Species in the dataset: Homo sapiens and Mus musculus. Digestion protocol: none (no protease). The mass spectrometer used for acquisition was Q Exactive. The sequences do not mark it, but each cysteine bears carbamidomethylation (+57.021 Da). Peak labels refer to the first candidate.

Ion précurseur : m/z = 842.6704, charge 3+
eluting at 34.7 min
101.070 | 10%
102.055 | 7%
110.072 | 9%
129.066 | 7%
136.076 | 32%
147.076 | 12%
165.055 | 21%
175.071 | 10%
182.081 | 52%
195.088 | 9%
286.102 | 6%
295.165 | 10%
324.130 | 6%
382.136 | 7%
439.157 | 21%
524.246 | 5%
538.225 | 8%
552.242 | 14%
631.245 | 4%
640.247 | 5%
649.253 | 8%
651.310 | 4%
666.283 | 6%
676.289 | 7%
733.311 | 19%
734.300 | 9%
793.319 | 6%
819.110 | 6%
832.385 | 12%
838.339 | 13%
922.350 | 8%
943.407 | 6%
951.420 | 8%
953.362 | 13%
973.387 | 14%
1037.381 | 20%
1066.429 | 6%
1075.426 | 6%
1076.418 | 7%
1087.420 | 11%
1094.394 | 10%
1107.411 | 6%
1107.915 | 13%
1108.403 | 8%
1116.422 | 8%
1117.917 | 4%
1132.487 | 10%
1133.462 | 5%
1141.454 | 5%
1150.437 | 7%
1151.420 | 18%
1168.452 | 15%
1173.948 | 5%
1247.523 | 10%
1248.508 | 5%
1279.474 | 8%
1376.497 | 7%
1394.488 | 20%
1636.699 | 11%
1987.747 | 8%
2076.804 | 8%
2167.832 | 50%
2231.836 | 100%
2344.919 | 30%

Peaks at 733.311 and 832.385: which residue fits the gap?
The step is 99.074; valine (V) has residue mass 99.068 and matches it.

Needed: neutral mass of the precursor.
In daltons, 2524.989, from (m/z − 1.00728) × 3.

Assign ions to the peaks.
  2231.836 b21
  182.081 y1
  2167.832 b21-64
  136.076 imm Y
  2344.919 b22
  439.157 GHED internal
  1037.381 b9
  1394.488 b13
  733.311 y6
  1151.420 b11
  973.387 b9-64
  1107.915 b21-17(2+)
  832.385 y7
  147.076 a2
  1087.420 b11-64
  175.071 b2
  101.070 imm Q
  1094.394 b10
  1247.523 y11
  295.165 y2
  1132.487 y10
  110.072 imm H
  195.088 GH internal
  922.350 b8
  1279.474 b12
  1116.422 b21(2+)
  1987.747 b19
  1376.497 b13-18
  102.055 imm E
  676.289 y5
  382.136 HED internal
  793.319 b7
  286.102 b3-18
  1107.411 b21-18(2+)
  324.130 GHE internal
  943.407 y8-17
  640.247 b12(2+)
  631.245 b12-18(2+)

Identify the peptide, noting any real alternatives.
SSEM(+15.99)ARDEDGGQDGDQVGHEDLY (0.99)

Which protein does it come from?
Proenkephalin-B (Pdyn, O35417, Mus musculus), residues 177 to 199.